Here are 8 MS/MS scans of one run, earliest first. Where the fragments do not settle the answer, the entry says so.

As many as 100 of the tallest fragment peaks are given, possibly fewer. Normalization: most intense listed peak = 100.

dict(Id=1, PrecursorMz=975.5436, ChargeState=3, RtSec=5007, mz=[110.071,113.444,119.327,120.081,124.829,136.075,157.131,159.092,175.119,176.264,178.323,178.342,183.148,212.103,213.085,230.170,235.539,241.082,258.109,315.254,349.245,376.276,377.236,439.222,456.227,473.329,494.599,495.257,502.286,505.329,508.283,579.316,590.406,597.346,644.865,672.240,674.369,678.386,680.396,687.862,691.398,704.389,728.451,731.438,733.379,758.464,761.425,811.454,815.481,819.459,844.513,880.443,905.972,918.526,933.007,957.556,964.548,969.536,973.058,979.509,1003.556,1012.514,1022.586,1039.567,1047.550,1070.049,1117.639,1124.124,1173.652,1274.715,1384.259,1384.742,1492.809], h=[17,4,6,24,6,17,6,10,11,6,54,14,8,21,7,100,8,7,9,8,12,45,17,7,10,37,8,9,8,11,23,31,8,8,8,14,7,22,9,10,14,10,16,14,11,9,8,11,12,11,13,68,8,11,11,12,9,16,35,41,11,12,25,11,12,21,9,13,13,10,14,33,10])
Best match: [TMT6plex]-FMAVSDVPSLSVGK[TMT6plex]EVQWEK[TMT6plex] at M+1
Assignment confidence: 0.99
Elemental formula: C125[13C]12H218N27[15N]3O37S
Cleavages seen: 12 of 19
From protein: Focadhesin (FOCAD, Q5VW36)
Protein's organism: Homo sapiens
Precursor neutral mass: 2923.609 Da (M+1 peak)
Order not shown by the fragments: S5-D6, P8-V12, G13-K14, W18-E19
Peak assignments: 230.170 is whole tag, 880.443 is b6, 376.276 is y1, 979.509 is b7, 973.058 is y13²⁺, 579.316 is b3, 1022.586 is y14²⁺, 120.081 is F immonium, 508.283 is b2, 678.386 is b4, 377.236 is b1, 969.536 is prec-NH3³⁺, 691.398 is y3, 731.438 is y8²⁺, 349.245 is a1, 815.481 is y10-H2O²⁺, 1047.550 is y6, 819.459 is y4, 1003.556 is b15²⁺, 918.526 is y5, 159.092 is W immonium, 964.548 is y13-NH3²⁺, 674.369 is y3-NH3

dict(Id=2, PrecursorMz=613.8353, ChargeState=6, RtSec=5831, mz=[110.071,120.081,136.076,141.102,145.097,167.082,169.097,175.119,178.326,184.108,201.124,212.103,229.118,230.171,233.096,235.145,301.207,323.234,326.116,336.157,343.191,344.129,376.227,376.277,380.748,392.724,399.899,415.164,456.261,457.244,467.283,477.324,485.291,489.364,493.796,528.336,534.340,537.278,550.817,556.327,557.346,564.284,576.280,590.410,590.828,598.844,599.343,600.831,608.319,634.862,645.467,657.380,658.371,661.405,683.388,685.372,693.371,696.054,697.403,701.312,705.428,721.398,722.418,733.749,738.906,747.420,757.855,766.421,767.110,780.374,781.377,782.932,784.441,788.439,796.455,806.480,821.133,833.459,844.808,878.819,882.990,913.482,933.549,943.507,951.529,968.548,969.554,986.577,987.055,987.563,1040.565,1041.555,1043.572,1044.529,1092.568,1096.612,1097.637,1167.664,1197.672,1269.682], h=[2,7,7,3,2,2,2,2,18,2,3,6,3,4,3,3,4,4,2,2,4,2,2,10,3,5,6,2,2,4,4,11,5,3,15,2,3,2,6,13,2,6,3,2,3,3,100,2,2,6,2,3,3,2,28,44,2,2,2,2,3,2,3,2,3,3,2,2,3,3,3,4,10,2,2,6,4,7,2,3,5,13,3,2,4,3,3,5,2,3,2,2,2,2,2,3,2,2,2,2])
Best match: [TMT6plex]-APSAEVEMTAYVILAHVTAQPAPNPEDLK[TMT6plex]R at M+1
Assignment confidence: 0.99
Elemental formula: C158[13C]8H268N40[15N]2O49S
Cleavages seen: 25 of 29
From protein: Alpha-2-macroglobulin (A2M, Q7SIH1)
Protein's organism: Bos taurus
Precursor neutral mass: 3676.968 Da (M+1 peak)
Order not shown by the fragments: P2-S3, Y11-V12, P25-E26, L28-K29
Peak assignments: 599.343 is y8²⁺, 685.372 is b5, 683.388 is y10²⁺, 493.796 is y6²⁺, 556.327 is b4, 913.482 is b7, 784.441 is b6, 833.459 is y13²⁺, 136.076 is Y immonium, 399.899 is y8³⁺, 212.103 is int PN, 634.862 is y9²⁺, 550.817 is y7²⁺, 986.577 is y6, 882.990 is y14²⁺, 485.291 is b3, 230.171 is whole tag, 821.133 is y20³⁺, 301.207 is b1, 467.283 is b3-H2O, 323.234 is y3²⁺, 951.529 is y15²⁺, 782.932 is y12²⁺, 201.124 is int VT, 657.380 is a5, 229.118 is int EV, 969.554 is y6-NH3, 141.102 is int PA-CO, 987.563 is y16²⁺ iso1, 590.828 is y8-NH3²⁺, 233.096 is int MT, 380.748 is y4²⁺, 747.420 is y11²⁺, 658.371 is y16³⁺, 738.906 is y11-NH3²⁺, 1044.529 is b8, 175.119 is y1, 1043.572 is y17²⁺, 733.749 is y18³⁺, 336.157 is int TAY, 528.336 is a4, 645.467 is y3, 169.097 is int PA, 1197.672 is y8, 184.108 is int PN-CO, 987.055 is y16²⁺, 844.808 is y21³⁺, 696.054 is y17³⁺, 1092.568 is b19²⁺, 766.421 is b6-H2O, 110.071 is H immonium

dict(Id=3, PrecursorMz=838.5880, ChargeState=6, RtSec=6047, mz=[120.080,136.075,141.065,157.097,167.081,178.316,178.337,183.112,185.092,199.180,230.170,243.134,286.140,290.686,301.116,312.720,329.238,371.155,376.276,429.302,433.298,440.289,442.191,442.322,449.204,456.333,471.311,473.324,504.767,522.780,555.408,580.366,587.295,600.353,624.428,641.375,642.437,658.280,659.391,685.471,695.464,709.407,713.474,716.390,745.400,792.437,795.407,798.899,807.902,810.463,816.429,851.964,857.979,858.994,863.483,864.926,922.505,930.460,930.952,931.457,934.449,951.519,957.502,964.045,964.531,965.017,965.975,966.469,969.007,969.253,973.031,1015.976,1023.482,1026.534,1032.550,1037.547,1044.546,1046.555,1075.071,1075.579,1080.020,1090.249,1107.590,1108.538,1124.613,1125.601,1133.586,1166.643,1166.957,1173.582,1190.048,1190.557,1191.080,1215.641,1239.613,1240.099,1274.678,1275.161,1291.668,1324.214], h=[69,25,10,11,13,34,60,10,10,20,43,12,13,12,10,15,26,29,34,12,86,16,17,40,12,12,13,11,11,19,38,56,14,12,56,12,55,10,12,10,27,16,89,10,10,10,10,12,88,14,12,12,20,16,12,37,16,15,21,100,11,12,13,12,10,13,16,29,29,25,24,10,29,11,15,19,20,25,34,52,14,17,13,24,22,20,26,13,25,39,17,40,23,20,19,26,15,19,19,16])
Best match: [TMT6plex]-LQEESDLELAK[TMT6plex]ETFGVN[Deamidated]NAVYGIDAMNPSSRDDFTEFGK[TMT6plex] at M+1
Assignment confidence: 0.50
Competing matches: [TMT6plex]-LQEESDLELAK[TMT6plex]ETFGVNN[Deamidated]AVYGIDAMNPSSRDDFTEFGK[TMT6plex] at M+1, 0.40
From protein: Eukaryotic translation initiation factor 3 subunit J (EIF3J, O75822)
Protein's organism: Homo sapiens
Precursor neutral mass: 5025.484 Da (M+1 peak)
Peak assignments (first sequence): 931.457 is b6, 807.902 is y12²⁺, 433.298 is y2, 120.080 is F immonium, 580.366 is y3, 1075.579 is b15²⁺ iso1, 230.170 is whole tag, 1190.557 is y19²⁺ iso1, 1173.582 is b8, 864.926 is y13²⁺, 1075.071 is b15²⁺, 376.276 is y1, 1023.482 is y16²⁺, 966.469 is y15²⁺ iso1, 136.075 is Y immonium, 1046.555 is b14²⁺, 1108.538 is y18²⁺, 973.031 is b13²⁺, 1124.613 is b16²⁺, 857.979 is b11²⁺, 1044.546 is b7, 1239.613 is y20²⁺, 1037.547 is b14-H2O²⁺, 1190.048 is y19²⁺, 709.407 is y4, 1324.214 is b20²⁺, 965.975 is y15²⁺, 922.505 is b12²⁺, 930.460 is y14²⁺, 1274.678 is b19²⁺, 810.463 is y5, 1080.020 is y17²⁺, 471.311 is b2, 167.081 is int PS-H2O, 286.140 is int GID, 600.353 is b3, 449.204 is int YGID, 659.391 is int AK[TMT6plex]ET, 798.899 is y12-H2O²⁺, 290.686 is y3²⁺, 429.302 is int AK[TMT6plex], 816.429 is b5, 243.134 is int LE, 157.097 is int GV, 1026.534 is b7-H2O, 792.437 is y5-H2O, 964.531 is b13-NH3²⁺, 301.116 is int N[Deamidated]NA, 185.092 is int PS, 658.280 is int PSSRDD

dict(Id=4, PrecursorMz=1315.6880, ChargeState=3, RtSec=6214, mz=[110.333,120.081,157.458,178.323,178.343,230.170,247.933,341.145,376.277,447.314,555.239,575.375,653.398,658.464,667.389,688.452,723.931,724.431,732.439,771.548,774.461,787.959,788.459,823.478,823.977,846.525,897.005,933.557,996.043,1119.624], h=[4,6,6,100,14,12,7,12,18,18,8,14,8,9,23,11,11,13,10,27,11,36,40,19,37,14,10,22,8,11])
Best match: [TMT6plex]-AK[TMT6plex]IPFSAC[Carbamidomethyl]LQAFSEPENVDDFWSSALQAK[TMT6plex] at M+1
Assignment confidence: 0.98
Elemental formula: C171[13C]12H278N39[15N]3O52S
Cleavages seen: 14 of 28
From protein: Ubiquitin carboxyl-terminal hydrolase 13 (USP13, Q92995)
Protein's organism: Homo sapiens
Precursor neutral mass: 3944.042 Da (M+1 peak)
Order not shown by the fragments: A1-K2, P4-C8, S13-F21, S24-A25
Peak assignments: 788.459 is b10²⁺ iso1, 823.977 is b11²⁺ iso1, 787.959 is b10²⁺, 771.548 is b3, 667.389 is b8²⁺, 933.557 is y7, 823.478 is b11²⁺, 376.277 is y1, 447.314 is y2, 846.525 is y6, 575.375 is y3, 724.431 is b9²⁺ iso1, 341.145 is int PEN, 230.170 is whole tag, 688.452 is y4, 723.931 is b9²⁺, 1119.624 is y8, 897.005 is b12²⁺, 658.464 is b2, 555.239 is int PENVD, 996.043 is b14-H2O²⁺, 120.081 is F immonium

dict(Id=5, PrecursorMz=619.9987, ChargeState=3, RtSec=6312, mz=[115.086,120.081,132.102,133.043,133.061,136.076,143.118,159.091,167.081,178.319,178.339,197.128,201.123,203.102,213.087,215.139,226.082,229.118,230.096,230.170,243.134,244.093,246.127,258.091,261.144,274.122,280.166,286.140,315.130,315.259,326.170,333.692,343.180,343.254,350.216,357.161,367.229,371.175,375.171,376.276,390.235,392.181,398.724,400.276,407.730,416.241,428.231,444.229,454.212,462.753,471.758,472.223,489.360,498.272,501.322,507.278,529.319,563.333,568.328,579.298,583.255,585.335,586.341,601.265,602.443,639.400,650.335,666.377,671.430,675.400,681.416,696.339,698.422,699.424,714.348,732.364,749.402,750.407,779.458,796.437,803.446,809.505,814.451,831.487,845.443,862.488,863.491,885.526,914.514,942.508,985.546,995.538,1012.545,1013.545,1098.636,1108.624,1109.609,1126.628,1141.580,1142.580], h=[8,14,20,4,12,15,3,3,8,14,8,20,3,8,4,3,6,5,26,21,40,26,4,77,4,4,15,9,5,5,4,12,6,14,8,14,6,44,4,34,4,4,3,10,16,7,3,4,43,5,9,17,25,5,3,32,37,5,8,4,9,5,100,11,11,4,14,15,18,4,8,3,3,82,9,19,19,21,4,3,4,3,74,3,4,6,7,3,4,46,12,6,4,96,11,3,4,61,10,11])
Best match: [TMT6plex]-IGEGLDQALPC[Carbamidomethyl]LTEL
Assignment confidence: 0.99
Elemental formula: C78[13C]4H137N18[15N]O27S
Cleavages seen: 11 of 14
From protein: U2 small nuclear ribonucleoprotein A' (SNRPA1, P09661)
Protein's organism: Homo sapiens
Precursor neutral mass: 1856.974 Da
Order not shown by the fragments: P10-T13
Peak assignments: 586.341 is b4, 1013.545 is b8, 699.424 is b5, 258.091 is int PC[Carbamidomethyl], 814.451 is b6, 1126.628 is b9, 942.508 is b7, 371.175 is int LPC[Carbamidomethyl], 243.134 is y2-H2O, 529.319 is b3, 244.093 is int DQ, 230.096 is int PC[Carbamidomethyl]-CO, 230.170 is whole tag, 197.128 is int LT-H2O, 132.102 is y1, 732.364 is y6, 671.430 is a5, 472.223 is int PC[Carbamidomethyl]LT, 343.254 is b1, 357.161 is int C[Carbamidomethyl]LT-H2O, 985.546 is a8, 601.265 is int PC[Carbamidomethyl]LTE, 1098.636 is a9, 400.276 is b2, 714.348 is y6-H2O, 286.140 is int GLD, 681.416 is b5-H2O, 568.328 is b4-H2O, 995.538 is b8-H2O, 315.130 is int DQA, 315.259 is a1, 229.118 is int LD, 375.171 is int C[Carbamidomethyl]LT, 845.443 is y7, 246.127 is int C[Carbamidomethyl]L-CO, 274.122 is int C[Carbamidomethyl]L, 133.043 is C(cam) immonium, 1109.609 is b9-NH3, 261.144 is y2, 914.514 is a7, 215.139 is int LT, 201.123 is int LD-CO, 1108.624 is b9-H2O, 501.322 is a3, 796.437 is b6-H2O

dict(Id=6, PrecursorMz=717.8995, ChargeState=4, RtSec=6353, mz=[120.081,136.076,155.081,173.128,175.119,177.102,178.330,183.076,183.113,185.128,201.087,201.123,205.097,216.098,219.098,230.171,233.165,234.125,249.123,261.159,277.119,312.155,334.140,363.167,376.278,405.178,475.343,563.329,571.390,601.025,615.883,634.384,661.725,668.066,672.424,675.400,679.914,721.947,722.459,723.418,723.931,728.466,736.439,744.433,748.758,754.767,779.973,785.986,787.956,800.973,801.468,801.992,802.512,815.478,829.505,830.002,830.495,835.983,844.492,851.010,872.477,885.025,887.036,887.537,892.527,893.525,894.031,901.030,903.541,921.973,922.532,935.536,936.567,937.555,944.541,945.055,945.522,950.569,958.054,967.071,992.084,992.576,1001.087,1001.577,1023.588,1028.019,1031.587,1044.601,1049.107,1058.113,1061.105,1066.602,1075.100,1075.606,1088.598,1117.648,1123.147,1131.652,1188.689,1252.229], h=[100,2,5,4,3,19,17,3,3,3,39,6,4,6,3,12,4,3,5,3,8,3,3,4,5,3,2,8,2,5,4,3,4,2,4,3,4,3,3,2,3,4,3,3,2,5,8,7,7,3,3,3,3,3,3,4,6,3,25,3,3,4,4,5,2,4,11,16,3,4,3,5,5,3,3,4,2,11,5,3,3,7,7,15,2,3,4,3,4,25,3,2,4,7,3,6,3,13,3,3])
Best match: ISEQSDAK[TMT6plex]LK[TMT6plex]EIVTNFLAGFEA
Assignment confidence: 0.99
Elemental formula: C124[13C]8H212N28[15N]2O40
Cleavages seen: 11 of 21
From protein: ATP synthase F(1) complex subunit alpha, mitochondrial (ATP5F1A, P25705)
Protein's organism: Homo sapiens
Precursor neutral mass: 2867.569 Da
Order not shown by the fragments: I1-S2, E3-K8, L9-K10, L17-G19, E21-A22
Peak assignments: 120.081 is F immonium, 201.087 is y2-H2O, 1058.113 is b15²⁺, 844.492 is b11²⁺, 177.102 is int GF-CO, 901.030 is b12²⁺, 1131.652 is b16²⁺, 230.171 is whole tag, 950.569 is b13²⁺, 779.973 is b10²⁺, 277.119 is int FE, 563.329 is b11³⁺, 1001.087 is b14²⁺, 992.576 is b14-NH3²⁺, 201.123 is b2, 216.098 is int QS, 754.767 is b16³⁺, 249.123 is int FE-CO, 601.025 is b12³⁺, 363.167 is int TNF, 173.128 is a2, 205.097 is int GF, 233.165 is int FL-CO, 1049.107 is b15-H2O²⁺, 334.140 is int GFE, 992.084 is b14-H2O²⁺, 183.113 is b2-H2O, 185.128 is int LA, 219.098 is y2, 405.178 is y4-H2O, 1088.598 is b8, 261.159 is int FL, 1252.229 is b19²⁺, 1123.147 is b16-NH3²⁺, 835.983 is b11-NH3²⁺, 312.155 is b3-H2O, 892.527 is b12-NH3²⁺

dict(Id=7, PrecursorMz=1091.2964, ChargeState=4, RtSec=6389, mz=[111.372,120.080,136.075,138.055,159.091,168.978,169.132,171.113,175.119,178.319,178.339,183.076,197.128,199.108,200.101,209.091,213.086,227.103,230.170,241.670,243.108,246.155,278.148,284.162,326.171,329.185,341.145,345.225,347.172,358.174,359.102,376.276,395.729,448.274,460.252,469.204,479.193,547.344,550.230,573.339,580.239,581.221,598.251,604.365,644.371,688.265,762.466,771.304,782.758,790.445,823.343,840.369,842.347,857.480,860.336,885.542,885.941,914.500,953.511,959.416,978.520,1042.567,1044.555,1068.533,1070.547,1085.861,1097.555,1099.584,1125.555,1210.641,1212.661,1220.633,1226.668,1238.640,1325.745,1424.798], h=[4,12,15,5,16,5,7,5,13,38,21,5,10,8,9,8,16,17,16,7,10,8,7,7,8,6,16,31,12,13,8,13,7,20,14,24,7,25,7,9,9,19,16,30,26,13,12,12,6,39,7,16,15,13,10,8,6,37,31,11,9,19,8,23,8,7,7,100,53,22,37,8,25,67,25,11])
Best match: [TMT6plex]-AFVGWYN[Deamidated]GLPENQELEPDLSC[Carbamidomethyl]DTAVILGQGNVALDVAR at M+1
Assignment confidence: 0.90
Elemental formula: C190[13C]4H299N48[15N]O63S
Cleavages seen: 20 of 37
From protein: NADPH:adrenodoxin oxidoreductase, mitochondrial (FDXR, P22570)
Protein's organism: Homo sapiens
Precursor neutral mass: 4361.156 Da (M+1 peak)
Order not shown by the fragments: A1-F2, P10-V25, N31-V32
Peak assignments: 1099.584 is y11, 1238.640 is b9, 1125.555 is b8, 790.445 is b5, 1212.661 is y12, 914.500 is y9, 953.511 is b6, 345.225 is y3, 604.365 is b4, 644.371 is y6, 1325.745 is y13, 547.344 is b3, 469.204 is int PENQ, 1068.533 is b7, 1210.641 is a9, 448.274 is b2, 1042.567 is y10, 227.103 is int PE, 341.145 is int PEN, 159.091 is W immonium, 213.086 is int PD, 230.170 is whole tag, 136.075 is Y immonium, 460.252 is y4, 857.480 is y8, 175.119 is y1, 120.080 is F immonium, 243.108 is int NQ, 573.339 is y5, 1220.633 is b9-H2O, 326.171 is int PDL, 246.155 is y2, 209.091 is int PE-H2O, 199.108 is int PE-CO, 1097.555 is a8, 171.113 is int GL

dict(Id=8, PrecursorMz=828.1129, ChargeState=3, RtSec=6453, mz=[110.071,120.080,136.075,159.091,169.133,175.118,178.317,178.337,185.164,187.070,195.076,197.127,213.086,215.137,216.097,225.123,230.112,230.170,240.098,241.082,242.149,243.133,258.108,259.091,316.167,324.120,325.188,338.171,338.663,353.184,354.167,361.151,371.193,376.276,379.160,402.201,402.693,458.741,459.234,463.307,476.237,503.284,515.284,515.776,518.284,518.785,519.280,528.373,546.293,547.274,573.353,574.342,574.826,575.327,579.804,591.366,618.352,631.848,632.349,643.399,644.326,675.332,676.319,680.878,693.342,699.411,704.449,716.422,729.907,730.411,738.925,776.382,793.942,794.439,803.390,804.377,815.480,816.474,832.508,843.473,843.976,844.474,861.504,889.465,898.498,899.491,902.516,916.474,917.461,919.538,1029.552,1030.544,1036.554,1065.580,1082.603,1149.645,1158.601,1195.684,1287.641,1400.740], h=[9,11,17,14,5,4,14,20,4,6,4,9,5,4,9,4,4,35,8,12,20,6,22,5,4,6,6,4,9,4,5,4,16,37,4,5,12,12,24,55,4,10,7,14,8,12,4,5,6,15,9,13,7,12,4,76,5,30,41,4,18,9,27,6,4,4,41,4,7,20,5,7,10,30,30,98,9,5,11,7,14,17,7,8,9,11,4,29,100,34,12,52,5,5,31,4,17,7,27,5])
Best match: [TMT6plex]-N[Deamidated]MAEQIIQEIYSQIQSK[TMT6plex]
Assignment confidence: 0.95
Elemental formula: C103[13C]8H182N24[15N]2O35S
Cleavages seen: 15 of 16
From protein: Transketolase (TKT, P29401)
Protein's organism: Homo sapiens
Precursor neutral mass: 2481.317 Da
Order not shown by the fragments: N1-M2
Peak assignments: 917.461 is b6, 804.377 is b5, 591.366 is y3, 463.307 is y2, 1030.544 is b7, 704.449 is y4, 376.276 is y1, 230.170 is whole tag, 919.538 is y6, 1082.603 is y7, 1287.641 is b9, 676.319 is b4, 258.108 is int EQ, 242.149 is int QI, 136.075 is Y immonium, 1158.601 is b8, 371.193 is int EQI, 547.274 is b3, 574.342 is y3-NH3, 832.508 is y5, 216.097 is int SQ, 815.480 is y5-NH3, 573.353 is y3-H2O, 889.465 is a6, 240.098 is int EQ-H2O, 1195.684 is y8, 776.382 is a5, 243.133 is int EI, 1400.740 is b10, 1065.580 is y7-NH3, 225.123 is int EI-H2O, 902.516 is y6-NH3, 215.137 is int EI-CO, 230.112 is int EQ-CO, 379.160 is int YSQ, 361.151 is int YSQ-H2O, 476.237 is b2, 519.280 is a3, 353.184 is int EQI-H2O

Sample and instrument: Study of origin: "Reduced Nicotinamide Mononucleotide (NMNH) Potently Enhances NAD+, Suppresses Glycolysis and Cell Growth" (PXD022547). The biological source of the sample is Homo sapiens. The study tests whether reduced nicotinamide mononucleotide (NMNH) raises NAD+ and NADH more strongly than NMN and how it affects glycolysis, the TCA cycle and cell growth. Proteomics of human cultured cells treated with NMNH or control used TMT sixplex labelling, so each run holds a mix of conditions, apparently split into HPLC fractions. Experimental condition: material: cultured cells. The protease here was trypsin. Peptides were fragmented with HCD and the spectra were recorded on Orbitrap Fusion Lumos.